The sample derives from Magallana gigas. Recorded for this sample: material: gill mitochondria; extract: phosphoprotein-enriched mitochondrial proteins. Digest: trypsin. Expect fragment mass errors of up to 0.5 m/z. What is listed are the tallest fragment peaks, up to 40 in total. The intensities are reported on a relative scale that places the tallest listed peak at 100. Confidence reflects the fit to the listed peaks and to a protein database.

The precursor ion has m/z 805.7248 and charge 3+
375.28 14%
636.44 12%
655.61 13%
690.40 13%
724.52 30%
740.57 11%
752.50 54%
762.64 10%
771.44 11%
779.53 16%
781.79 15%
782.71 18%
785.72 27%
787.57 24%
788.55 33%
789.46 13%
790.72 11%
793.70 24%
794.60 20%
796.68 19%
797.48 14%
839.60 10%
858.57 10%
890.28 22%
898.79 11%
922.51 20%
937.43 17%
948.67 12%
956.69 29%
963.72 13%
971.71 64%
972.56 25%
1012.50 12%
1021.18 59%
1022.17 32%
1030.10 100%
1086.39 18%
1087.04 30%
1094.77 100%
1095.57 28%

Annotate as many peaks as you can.
mz,ion
636.44,y5
937.43,y7
724.52,y12(2+)
781.79,y13(2+)
839.60,y14(2+)
971.71,y16(2+)
1021.18,y17(2+)
1094.77,y18(2+)
375.28,b3
690.40,b12(2+)
788.55,b14-H2O(2+)
890.28,y15(2+) or b15(2+)

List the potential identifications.
NLFVYTDDPKDAVDWYNAIR
Reliability: 99%
Competing matches: none